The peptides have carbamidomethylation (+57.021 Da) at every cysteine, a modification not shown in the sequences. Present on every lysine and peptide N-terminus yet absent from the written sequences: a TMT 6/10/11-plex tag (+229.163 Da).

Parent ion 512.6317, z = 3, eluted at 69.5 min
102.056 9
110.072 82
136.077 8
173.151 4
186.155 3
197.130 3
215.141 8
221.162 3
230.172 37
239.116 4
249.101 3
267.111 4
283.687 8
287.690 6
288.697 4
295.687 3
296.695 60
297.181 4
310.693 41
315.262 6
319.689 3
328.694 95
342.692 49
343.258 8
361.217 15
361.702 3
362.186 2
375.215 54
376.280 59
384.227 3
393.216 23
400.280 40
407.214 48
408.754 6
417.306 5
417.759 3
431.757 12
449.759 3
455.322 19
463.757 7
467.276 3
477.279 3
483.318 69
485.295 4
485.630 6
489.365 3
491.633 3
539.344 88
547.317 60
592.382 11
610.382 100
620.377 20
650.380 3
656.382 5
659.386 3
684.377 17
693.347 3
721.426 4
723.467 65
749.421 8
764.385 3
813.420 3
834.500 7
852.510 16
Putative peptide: LGM[Oxidation]HELAYK, high, 99%
Chemical formula: C64[13C]8H116N14[15N]2O18S; Precursor mass error: +9.7 ppm; Intensity explained: 65%; Species: Desulfitobacterium hafniense; Observed mass: 1534.873 Da
Fragment ions:
102.056 9 immonium E
110.072 82 immonium H
136.077 8 immonium Y
173.151 4 none
186.155 3 none
197.130 3 none
215.141 8 none
221.162 3 none
230.172 37 whole tag
239.116 4 HE-CO internal
249.101 3 HE-H2O internal
267.111 4 HE internal
283.687 8 none
287.690 6 none
288.697 4 none
295.687 3 none
296.695 60 none
297.181 4 y3-NH3++
310.693 41 none
315.262 6 a1
319.689 3 none
328.694 95 none
342.692 49 b4++
343.258 8 b1
361.217 15 none
361.702 3 none
362.186 2 none
375.215 54 none
376.280 59 y1
384.227 3 none
393.216 23 none
400.280 40 b2
407.214 48 b5++
408.754 6 none
417.306 5 none
417.759 3 none
431.757 12 none
449.759 3 none
455.322 19 none
463.757 7 b6++
467.276 3 none
477.279 3 none
483.318 69 b3-CH4SO
485.295 4 none
485.630 6 none
489.365 3 none
491.633 3 none
539.344 88 y2
547.317 60 b3
592.382 11 none
610.382 100 y3
620.377 20 b4-CH4SO
650.380 3 none
656.382 5 a4
659.386 3 none
684.377 17 b4
693.347 3 none
721.426 4 none
723.467 65 y4
749.421 8 b5-CH4SO
764.385 3 none
813.420 3 b5
834.500 7 y5-H2O
852.510 16 y5

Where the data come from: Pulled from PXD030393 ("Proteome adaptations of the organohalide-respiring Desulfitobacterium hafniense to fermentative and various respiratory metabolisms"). The sample was sourced from Desulfitobacterium hafniense DCB-2. Sample conditions: strain: DCB-2; material: cells; extract: OFF-Gel peptide fraction; fraction: 09. Proteolysis: trypsin. Fragmentation was carried out by HCD, with Orbitrap Fusion Lumos as the instrument.